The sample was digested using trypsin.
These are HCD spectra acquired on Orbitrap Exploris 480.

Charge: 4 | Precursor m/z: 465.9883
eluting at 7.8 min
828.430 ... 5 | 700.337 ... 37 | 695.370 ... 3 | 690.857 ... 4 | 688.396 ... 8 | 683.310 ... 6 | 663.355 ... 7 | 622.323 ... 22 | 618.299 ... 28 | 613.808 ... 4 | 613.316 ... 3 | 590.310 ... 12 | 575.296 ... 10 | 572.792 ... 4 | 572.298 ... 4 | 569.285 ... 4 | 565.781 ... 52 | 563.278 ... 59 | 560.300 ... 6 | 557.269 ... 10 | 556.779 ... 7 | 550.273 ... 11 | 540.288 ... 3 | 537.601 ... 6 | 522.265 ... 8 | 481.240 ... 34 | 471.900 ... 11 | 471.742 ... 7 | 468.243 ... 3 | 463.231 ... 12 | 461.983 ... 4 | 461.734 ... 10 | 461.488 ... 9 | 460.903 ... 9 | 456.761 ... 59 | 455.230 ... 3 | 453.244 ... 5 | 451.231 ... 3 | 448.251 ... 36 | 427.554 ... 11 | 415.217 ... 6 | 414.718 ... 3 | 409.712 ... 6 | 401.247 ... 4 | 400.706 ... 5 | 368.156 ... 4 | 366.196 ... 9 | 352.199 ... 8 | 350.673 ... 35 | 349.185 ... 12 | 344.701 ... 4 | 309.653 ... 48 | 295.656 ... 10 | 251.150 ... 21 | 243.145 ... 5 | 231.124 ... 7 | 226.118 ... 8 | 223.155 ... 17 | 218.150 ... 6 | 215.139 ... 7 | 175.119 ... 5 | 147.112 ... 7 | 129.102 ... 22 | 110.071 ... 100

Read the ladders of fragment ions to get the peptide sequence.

Charge 4+ and m/z 465.9883 put the neutral mass of the precursor at 1859.924 Da.

From the C-terminus, the y series, with water plus one proton (19.018) as its origin:
y1 175.119: +156.101 = R
y3 349.185: +174.066 = perhaps A + C, or S + S (order unknown)
y4 448.251: +99.066 = V
y5 563.278: +115.027 = D
y6 700.337: +137.059 = H
y7 828.430: +128.093 = K
Taking the last y ion from MH+ leaves 1032.50 = a stretch that the mass alone does not identify

b series from the N-terminal end, starting value H+ (1.007):
b2 251.150: +250.143 = perhaps H + L/I (order unknown)
b3 352.199: +101.049 = T
b4 481.240: +129.041 = E
b5 618.299: +137.059 = H

From b 618.299, y 828.430 and the neutral mass: 415.21 = a stretch that the mass alone does not identify

Together the steps give [250.143]TEH[415.21]KHDV[174.066]R, with each open stretch written as its mass.

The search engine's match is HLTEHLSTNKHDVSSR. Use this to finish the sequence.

Gap 250.143 -> HL (250.143)
Gap 415.21 -> LSTN (415.207)
Gap 174.066 -> SS (174.064)
Total: 1859.924 Da calculated, 1859.924 Da from the precursor.

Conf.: 0.99
Matched peaks: 110.071 = Imm-H | 563.278 = y(5) | 565.781 = y(10) 2+ | 309.653 = b(5) 2+ | 700.337 = y(6) | 448.251 = y(4) | 350.673 = y(6) 2+ | 481.240 = b(4) | 618.299 = b(5) | 622.323 = y(11) 2+ | 251.150 = b(2) | 223.155 = a(2) | 349.185 = y(3) | 463.231 = b(4)-H2O | 471.900 = b(12) 3+ | 461.734 = precursor-NH3 4+ | 575.296 = y(15) 3+ | 557.269 = y(10)-NH3 2+ | 461.488 = precursor-H2O 4+ | 366.196 = b(6) 2+ | 460.903 = y(12) 3+ | 352.199 = b(3) | 522.265 = y(9) 2+ | 556.779 = y(10)-H2O 2+ | 215.139 = int LT | 471.742 = y(8) 2+ | 537.601 = y(14) 3+ | 415.217 = y(11) 3+ | 683.310 = y(6)-NH3 | 409.712 = b(7) 2+ | 453.244 = a(4) | 243.145 = int NK | 175.119 = y(1) | 400.706 = b(7)-H2O 2+ | 828.430 = y(7) | 368.156 = int TEH | 613.808 = y(11)-NH3 2+ | 690.857 = y(12) 2+ | 572.792 = b(10)-NH3 2+ | 461.983 = precursor-NH3 4+ isotope | 572.298 = b(10)-H2O 2+ | 451.231 = b(8)-H2O 2+ | 414.718 = y(7) 2+ | 613.316 = y(11)-H2O 2+